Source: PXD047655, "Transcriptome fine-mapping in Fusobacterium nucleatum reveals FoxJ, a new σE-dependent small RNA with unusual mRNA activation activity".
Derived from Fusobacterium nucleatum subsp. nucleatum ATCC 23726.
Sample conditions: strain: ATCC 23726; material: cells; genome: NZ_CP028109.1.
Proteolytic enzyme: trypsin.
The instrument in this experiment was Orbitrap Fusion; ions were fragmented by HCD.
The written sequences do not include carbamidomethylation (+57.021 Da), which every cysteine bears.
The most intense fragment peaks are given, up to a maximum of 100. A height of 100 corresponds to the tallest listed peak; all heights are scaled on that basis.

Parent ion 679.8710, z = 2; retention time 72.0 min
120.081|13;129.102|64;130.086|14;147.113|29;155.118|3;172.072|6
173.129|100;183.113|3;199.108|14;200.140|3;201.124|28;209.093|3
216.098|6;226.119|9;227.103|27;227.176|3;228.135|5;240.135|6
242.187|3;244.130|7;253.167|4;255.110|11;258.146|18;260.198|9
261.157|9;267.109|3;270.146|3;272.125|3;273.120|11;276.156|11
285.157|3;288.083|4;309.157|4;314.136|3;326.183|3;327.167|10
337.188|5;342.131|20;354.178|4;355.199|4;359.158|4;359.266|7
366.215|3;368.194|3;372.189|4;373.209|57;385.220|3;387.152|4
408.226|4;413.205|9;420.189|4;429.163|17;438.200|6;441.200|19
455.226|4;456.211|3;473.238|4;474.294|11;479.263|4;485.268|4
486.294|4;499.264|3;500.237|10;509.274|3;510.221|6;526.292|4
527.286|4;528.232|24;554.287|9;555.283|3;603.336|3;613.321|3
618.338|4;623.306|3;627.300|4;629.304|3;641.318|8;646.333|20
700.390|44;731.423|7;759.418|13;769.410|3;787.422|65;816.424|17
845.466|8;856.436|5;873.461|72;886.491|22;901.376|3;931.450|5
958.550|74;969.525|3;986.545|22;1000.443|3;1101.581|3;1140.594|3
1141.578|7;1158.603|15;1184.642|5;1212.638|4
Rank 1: LRDNFINIPEK (high)
Modifications: none | Precursor mass error: -5.8 ppm | Share of listed intensity explained: 40% | Bonds covered: 8 of 10 | Species: Fusobacterium nucleatum | Residues whose order the peaks leave open: L1-D3
Interpreted peaks: 120.081 imm. F, 129.102 y1-H2O, 130.086 y1-NH3, 147.113 y1, 253.167 b2-NH3, 258.146 y2-H2O, 276.156 y2, 355.199 y3-H2O, 368.194 b3-NH3, 373.209 y3, 385.220 b3, 486.294 y4, 499.264 b4, 618.338 a5, 629.304 b5-NH3, 646.333 b5, 731.423 a6, 759.418 b6, 845.466 a7, 856.436 b7-NH3, 873.461 b7, 958.550 a8, 969.525 b8-NH3, 986.545 b8, 1184.642 a10, 1212.638 b10
Probable co-eluting peptide: SLGNTVSPEDVIK, charge 2, m/z 679.86; its peaks: 201.124 b2, 260.198 y2, 359.266 y3, 372.189 b4, 473.238 b5, 474.294 y4, 603.336 y5, 700.390 y6, 787.422 y7, 886.491 y8, 1101.581 y10, 1158.603 y11